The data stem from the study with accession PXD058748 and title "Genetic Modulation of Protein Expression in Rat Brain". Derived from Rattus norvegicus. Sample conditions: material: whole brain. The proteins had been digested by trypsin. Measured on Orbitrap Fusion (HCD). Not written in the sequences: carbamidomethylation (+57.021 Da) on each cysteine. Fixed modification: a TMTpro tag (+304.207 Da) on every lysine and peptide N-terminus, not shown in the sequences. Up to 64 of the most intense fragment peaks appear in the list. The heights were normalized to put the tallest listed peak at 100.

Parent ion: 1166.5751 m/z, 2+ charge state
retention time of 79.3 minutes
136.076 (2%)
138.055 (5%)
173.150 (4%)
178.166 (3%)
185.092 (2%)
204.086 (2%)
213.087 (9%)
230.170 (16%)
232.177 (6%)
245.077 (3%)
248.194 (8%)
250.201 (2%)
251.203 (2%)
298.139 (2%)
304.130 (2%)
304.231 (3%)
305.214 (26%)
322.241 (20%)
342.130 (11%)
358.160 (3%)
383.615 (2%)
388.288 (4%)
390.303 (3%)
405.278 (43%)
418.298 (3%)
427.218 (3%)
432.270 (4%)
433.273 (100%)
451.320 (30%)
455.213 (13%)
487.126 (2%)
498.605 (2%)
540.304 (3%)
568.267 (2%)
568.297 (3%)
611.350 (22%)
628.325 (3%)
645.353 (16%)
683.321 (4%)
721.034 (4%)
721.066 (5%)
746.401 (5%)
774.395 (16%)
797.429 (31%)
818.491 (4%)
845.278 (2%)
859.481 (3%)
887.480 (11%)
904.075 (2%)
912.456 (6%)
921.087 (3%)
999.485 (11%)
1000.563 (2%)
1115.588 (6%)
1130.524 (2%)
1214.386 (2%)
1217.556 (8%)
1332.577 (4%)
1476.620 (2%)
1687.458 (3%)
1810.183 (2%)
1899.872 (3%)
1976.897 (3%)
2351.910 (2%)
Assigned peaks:
- 185.09: internal PD-28
- 213.09: internal PD
- 245.08: internal DE
- 305.21: tag ion
- 342.13: internal PDE
- 358.16: internal DEL
- 405.28: a1
- 433.27: b1
- 451.32: y1
- 455.21: internal PDEL
- 568.30: internal PDELL
- 611.35: y2
- 628.33: b3-17
- 645.35: b3
- 683.32: internal PDELLD
- 746.40: a4
- 774.40: b4
- 797.43: y3
- 859.48: a5
- 887.48: b5
- 912.46: y4
- 999.49: y5
- 1000.56: b6
- 1115.59: b7
- 1130.52: y6
- 1217.56: y7
- 1332.58: y8
- 1899.87: y13
Rank 1: QPDELLDSMSDWCK
Conf.: very high, 99%
Calculated mass: 2331.1372 Da; Cleavages seen: 12 of 13; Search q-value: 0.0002; Protein match: Oligoribonuclease, mitochondrial (Rexo2, Q5U1X1); Residues: 85-98; Protein's organism: Rattus norvegicus; Residues whose order the peaks leave open: P2-D3